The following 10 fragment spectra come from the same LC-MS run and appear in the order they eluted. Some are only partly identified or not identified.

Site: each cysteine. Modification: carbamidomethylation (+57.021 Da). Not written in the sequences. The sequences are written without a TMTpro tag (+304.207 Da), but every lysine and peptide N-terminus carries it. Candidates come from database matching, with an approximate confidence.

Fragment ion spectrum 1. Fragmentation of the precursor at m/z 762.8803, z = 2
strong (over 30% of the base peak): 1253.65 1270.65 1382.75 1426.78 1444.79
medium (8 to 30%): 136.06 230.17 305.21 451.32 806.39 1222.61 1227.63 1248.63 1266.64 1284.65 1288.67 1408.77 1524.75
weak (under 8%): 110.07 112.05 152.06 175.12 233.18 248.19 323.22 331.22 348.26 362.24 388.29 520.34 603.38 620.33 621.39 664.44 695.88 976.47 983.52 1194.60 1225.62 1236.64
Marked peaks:
m/z 451.32: y(1) +K
m/z 362.24: b(1) +G
m/z 620.33: b(5)
m/z 806.39: b(7) +GE
m/z 520.34: y(2)-H3PO4
m/z 621.39: y(3)-H3PO4
m/z 976.47: b(9)-H3PO4
m/z 1524.75: parent
m/z 305.21: whole tag
Top hit: GGGGSGETS[Phospho]K
Probability: 80%
Other contenders: GGGGSGET[Phospho]SK, 10%
These differ only in where the modification sits.
From protein: Formin 2 (Fmn2, A0A8I6AUE2) | Protein's organism: Rattus norvegicus | Neutral mass: 1523.746 Da

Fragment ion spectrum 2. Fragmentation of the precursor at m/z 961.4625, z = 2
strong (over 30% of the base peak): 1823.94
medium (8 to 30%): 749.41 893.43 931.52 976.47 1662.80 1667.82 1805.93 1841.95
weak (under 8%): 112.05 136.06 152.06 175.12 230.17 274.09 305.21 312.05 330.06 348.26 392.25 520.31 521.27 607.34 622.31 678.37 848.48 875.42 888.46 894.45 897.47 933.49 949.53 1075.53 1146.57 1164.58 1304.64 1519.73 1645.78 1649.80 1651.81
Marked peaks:
m/z 175.12: y(1) +R
m/z 521.27: y(5)
m/z 622.31: y(6) +T
m/z 893.43: y(9) +PSS
m/z 392.25: b(1) +S
m/z 520.31: b(2) +Q
m/z 607.34: b(3) +S
m/z 678.37: b(4) +A
m/z 749.41: b(5) +A
m/z 848.48: b(6) +V
m/z 875.42: y(9)-H2O
m/z 976.47: y(10)-H3PO4
m/z 1075.53: y(11)-H3PO4
m/z 1146.57: y(12)-H3PO4
m/z 1304.64: y(14)-H3PO4
m/z 931.52: b(7)-H3PO4
m/z 305.21: whole tag
Top hit: SQSAAVT[Phospho]PSSTTSSAR
Probability: 55%
Other contenders: SQSAAVTPS[Phospho]STTSSAR, 25%; SQSAAVTPSS[Phospho]TTSSAR, 15%
These differ only in where the modification sits.
From protein: Proteasomal ubiquitin receptor ADRM1 (Adrm1, Q9JMB5) | Protein's organism: Rattus norvegicus | Neutral mass: 1920.910 Da

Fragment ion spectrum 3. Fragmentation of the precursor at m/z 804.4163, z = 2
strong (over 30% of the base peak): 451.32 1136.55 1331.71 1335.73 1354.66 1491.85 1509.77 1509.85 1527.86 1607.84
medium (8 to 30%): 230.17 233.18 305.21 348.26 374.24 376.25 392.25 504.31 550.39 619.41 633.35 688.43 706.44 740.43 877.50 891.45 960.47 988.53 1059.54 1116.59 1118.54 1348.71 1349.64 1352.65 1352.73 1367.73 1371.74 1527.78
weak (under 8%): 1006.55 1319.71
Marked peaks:
m/z 451.32: y(1) +K
m/z 550.39: y(2) +V
m/z 376.25: b(1) +A
m/z 504.31: b(2) +Q
m/z 633.35: b(3) +E
m/z 891.45: b(6) +GNS
m/z 619.41: y(3)-H3PO4
m/z 706.44: y(4)-H3PO4
m/z 877.50: y(6)-H3PO4
m/z 1006.55: y(7)-H3PO4
m/z 960.47: b(7)-H3PO4
m/z 1059.54: b(8)-H3PO4
m/z 348.26: a(1)
m/z 305.21: whole tag
Top hit: AQEGNSS[Phospho]VK
Probability: 98%
Intensity explained: 22% | From protein: Thyroid hormone receptor interactor 4 (Trip4, A0ABK0LWZ7) | Protein's organism: Rattus norvegicus | Neutral mass: 1606.818 Da

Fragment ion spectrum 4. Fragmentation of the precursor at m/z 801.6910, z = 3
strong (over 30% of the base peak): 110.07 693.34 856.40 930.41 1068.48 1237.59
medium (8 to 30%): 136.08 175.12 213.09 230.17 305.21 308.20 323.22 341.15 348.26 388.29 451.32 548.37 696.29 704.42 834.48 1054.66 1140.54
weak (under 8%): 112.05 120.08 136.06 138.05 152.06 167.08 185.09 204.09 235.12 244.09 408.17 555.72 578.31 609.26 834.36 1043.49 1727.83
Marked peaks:
m/z 175.12: y(1) +R
m/z 578.31: b(3) +GSE
m/z 693.34: b(4) +D
m/z 856.40: b(5) +Y
m/z 1068.48: b(7) +PD
m/z 609.26: y(5)-H3PO4
m/z 696.29: y(6)-H3PO4
m/z 930.41: y(8)-H3PO4
m/z 1043.49: y(9)-H3PO4
m/z 1140.54: y(10)-H3PO4
m/z 1237.59: y(11)-H3PO4
m/z 185.09: PD-CO internal
m/z 213.09: PD internal
m/z 235.12: PH internal
m/z 308.20: PPL internal
m/z 110.07: immonium H
m/z 136.08: immonium Y
m/z 305.21: whole tag
Top hit: GSEDYPDPPLPHSYSS[Phospho]DR
Probability: 45%
Other contenders: GSEDYPDPPLPHSYS[Phospho]SDR, 40%
These differ only in where the modification sits.
From protein: Sorbin and SH3 domain-containing protein 2 (Sorbs2, O35413) | Protein's organism: Rattus norvegicus | Neutral mass: 2402.051 Da

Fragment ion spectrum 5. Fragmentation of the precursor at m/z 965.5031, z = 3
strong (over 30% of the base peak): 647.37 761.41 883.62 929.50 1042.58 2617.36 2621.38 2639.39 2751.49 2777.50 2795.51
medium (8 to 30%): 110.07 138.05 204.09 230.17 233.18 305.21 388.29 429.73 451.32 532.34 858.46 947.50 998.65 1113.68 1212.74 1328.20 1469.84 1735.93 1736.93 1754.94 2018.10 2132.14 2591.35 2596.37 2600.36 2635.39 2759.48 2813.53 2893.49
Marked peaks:
m/z 451.32: y(1) +K
m/z 883.62: y(2) +K
m/z 998.65: y(3) +D
m/z 1113.68: y(4) +D
m/z 1212.74: y(5) +V
m/z 1469.84: y(7) +QE
m/z 532.34: b(3) +GGI
m/z 647.37: b(4) +D
m/z 761.41: b(5) +N
m/z 858.46: b(6) +P
m/z 929.50: b(7) +A
m/z 1042.58: b(8) +I
m/z 1754.94: y(10)-H3PO4
m/z 305.21: whole tag
Top hit: GGIDNPAITS[Phospho]DQEVDDKK
Probability: 85%
Other contenders: GGIDNPAIT[Phospho]SDQEVDDKK, 15%
These differ only in where the modification sits.
Intensity explained: 43% | From protein: Rho GTPase-activating protein 5 (Arhgap5, A6HBI5) | Protein's organism: Rattus norvegicus | Neutral mass: 2893.487 Da

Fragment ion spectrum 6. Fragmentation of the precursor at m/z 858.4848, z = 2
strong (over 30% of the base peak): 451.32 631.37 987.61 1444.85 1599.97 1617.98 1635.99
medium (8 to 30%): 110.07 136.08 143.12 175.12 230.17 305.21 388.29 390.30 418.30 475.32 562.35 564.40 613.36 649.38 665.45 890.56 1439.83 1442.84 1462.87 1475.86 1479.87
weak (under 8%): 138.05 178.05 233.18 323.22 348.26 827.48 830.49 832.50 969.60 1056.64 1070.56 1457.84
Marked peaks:
m/z 451.32: y(1) +K
m/z 564.40: y(2) +L
m/z 665.45: y(3) +T
m/z 890.56: y(5) +PQ
m/z 987.61: y(6) +P
m/z 418.30: b(1) +L
m/z 475.32: b(2) +G
m/z 562.35: b(3) +S
m/z 969.60: y(6)-H2O
m/z 1056.64: y(7)-H3PO4
m/z 631.37: b(4)-H3PO4
m/z 390.30: a(1)
m/z 305.21: whole tag
Top hit: LGSS[Phospho]PPQTLK
Probability: 99%
Intensity explained: 46% | From protein: DNA repair protein XRCC4 (Xrcc4, A0A8I5Y5Z6) | Protein's organism: Rattus norvegicus | Neutral mass: 1714.955 Da

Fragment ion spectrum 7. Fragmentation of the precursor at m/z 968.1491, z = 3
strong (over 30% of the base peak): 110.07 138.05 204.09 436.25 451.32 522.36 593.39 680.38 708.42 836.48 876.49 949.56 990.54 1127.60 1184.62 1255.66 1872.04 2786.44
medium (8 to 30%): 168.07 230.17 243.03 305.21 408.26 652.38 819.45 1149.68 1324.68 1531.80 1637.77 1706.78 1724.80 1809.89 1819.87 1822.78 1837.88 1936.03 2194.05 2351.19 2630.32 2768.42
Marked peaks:
m/z 451.32: y(1) +K
m/z 522.36: y(2) +A
m/z 593.39: y(3) +A
m/z 708.42: y(4) +D
m/z 836.48: y(5) +Q
m/z 949.56: y(6) +L
m/z 1149.68: y(8) +SL
m/z 436.25: b(1) +M
m/z 680.38: b(3) +PF
m/z 876.49: b(5) +PV
m/z 990.54: b(6) +N
m/z 1127.60: b(7) +H
m/z 1184.62: b(8) +G
m/z 1255.66: b(9) +A
m/z 819.45: y(5)-NH3
m/z 1324.68: b(10)-H2O
m/z 1822.78: b(14)-H2O
m/z 408.26: a(1)
m/z 652.38: a(3)
m/z 110.07: immonium H
m/z 305.21: whole tag
Top hit: MPFPVNHGASS[Phospho]EDSLLQDAAK
Probability: 65%
Other contenders: MPFPVNHGAS[Phospho]SEDSLLQDAAK, 30%
These differ only in where the modification sits.
From protein: Ubiquitin carboxyl-terminal hydrolase isozyme L1 (Uchl1, Q00981) | Protein's organism: Rattus norvegicus | Neutral mass: 2901.425 Da

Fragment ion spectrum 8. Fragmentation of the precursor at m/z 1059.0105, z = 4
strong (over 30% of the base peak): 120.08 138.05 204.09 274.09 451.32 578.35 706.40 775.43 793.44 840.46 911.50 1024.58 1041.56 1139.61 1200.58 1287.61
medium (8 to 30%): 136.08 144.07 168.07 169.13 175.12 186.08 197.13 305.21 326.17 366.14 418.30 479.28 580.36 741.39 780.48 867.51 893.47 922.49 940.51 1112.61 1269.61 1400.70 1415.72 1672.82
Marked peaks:
m/z 175.12: y(1) +R
m/z 893.47: y(9)
m/z 1200.58: y(12) +GSY
m/z 1287.61: y(13) +S
m/z 1400.70: y(14) +L
m/z 479.28: b(2) +SS
m/z 578.35: b(3) +V
m/z 706.40: b(4) +Q
m/z 793.44: b(5) +S
m/z 940.51: b(6) +F
m/z 1041.56: b(7) +T
m/z 1269.61: y(13)-H2O
m/z 775.43: b(5)-H2O
m/z 922.49: b(6)-H2O
m/z 169.13: PV-CO internal
m/z 197.13: PV internal
m/z 326.17: PVE internal
m/z 120.08: immonium F
m/z 136.08: immonium Y
m/z 305.21: whole tag
Top hit: SSVQSFTPS[Phospho]PVEYNSPGLSSNSPVLSGSYSSGISSLSR
Probability: 50%
Other contenders: SSVQSFTPSPVEYNS[Phospho]PGLSSNSPVLSGSYSSGISSLSR, 10%; SSVQSFTPSPVEYNSPGLSSNS[Phospho]PVLSGSYSSGISSLSR, 10%; SSVQSFTPSPVEY[Phospho]NSPGLSSNSPVLSGSYSSGISSLSR, 5%
These differ only in where the modification sits.
From protein: Dedicator of cytokinesis protein 4 (Dock4, A0A8I5ZNR8) | Protein's organism: Rattus norvegicus | Neutral mass: 4232.013 Da

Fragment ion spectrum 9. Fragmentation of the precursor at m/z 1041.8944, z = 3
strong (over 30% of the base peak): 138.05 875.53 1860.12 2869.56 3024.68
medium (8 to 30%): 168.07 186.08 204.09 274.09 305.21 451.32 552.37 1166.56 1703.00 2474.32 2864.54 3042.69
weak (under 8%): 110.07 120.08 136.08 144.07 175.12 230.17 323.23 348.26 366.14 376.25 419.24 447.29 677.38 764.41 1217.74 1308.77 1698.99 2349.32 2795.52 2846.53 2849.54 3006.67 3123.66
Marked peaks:
m/z 451.32: y(1) +K
m/z 552.37: y(2) +T
m/z 1217.74: y(9)
m/z 1860.12: y(14)
m/z 376.25: b(1) +A
m/z 447.29: b(2) +A
m/z 677.38: b(4) +TE
m/z 764.41: b(5) +S
m/z 2349.32: y(19)-H3PO4
m/z 1166.56: b(9)-H3PO4
m/z 2474.32: b(21)-H3PO4
m/z 348.26: a(1)
m/z 3123.66: parent
m/z 120.08: immonium F
m/z 136.08: immonium Y
m/z 305.21: whole tag
Top hit: AATESFAS[Phospho]DPILYRPVAVALDTK
Probability: 55%
Other contenders: AATES[Phospho]FASDPILYRPVAVALDTK, 30%
These differ only in where the modification sits.
Neutral mass: 3122.661 Da

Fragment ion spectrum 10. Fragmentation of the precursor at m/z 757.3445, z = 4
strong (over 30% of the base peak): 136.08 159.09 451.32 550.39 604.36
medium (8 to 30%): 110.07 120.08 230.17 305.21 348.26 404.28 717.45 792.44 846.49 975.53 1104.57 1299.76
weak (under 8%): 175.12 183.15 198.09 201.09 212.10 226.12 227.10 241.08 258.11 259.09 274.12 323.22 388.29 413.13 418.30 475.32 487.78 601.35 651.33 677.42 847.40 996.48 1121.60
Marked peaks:
m/z 451.32: y(1) +K
m/z 550.39: y(2) +V
m/z 404.28: b(1) +V
m/z 475.32: b(2) +A
m/z 604.36: b(3) +E
m/z 717.45: b(4) +L
m/z 846.49: b(5) +E
m/z 975.53: b(6) +E
m/z 1104.57: b(7) +E
m/z 201.09: AE internal
m/z 241.08: EE-H2O internal
m/z 258.11: EQ internal
m/z 259.09: EE internal
m/z 136.08: immonium Y
m/z 159.09: immonium W
m/z 305.21: whole tag
Top hit: VAELEEEQS[Phospho]QGSSSYS[Phospho]DWVK
Probability: 15%
Other contenders: VAELEEEQS[Phospho]QGSSS[Phospho]YSDWVK, 15%; VAELEEEQS[Phospho]QGS[Phospho]SSYSDWVK, 10%; VAELEEEQS[Phospho]QGSS[Phospho]SYSDWVK, 10%
These differ only in where the modification sits.
Neutral mass: 3025.349 Da

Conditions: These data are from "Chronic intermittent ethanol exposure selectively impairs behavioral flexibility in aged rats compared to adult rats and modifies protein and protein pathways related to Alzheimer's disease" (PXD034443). The sample derives from Rattus norvegicus. The sample: material: hippocampus; time: aged (70 weeks old at start); extract: phosphopeptide enrichment; tmt mix: ethanol gavage and water gavage rats; fraction: 4. Peptides were generated by digestion with trypsin. Tandem mass spectra were obtained on Q Exactive HF.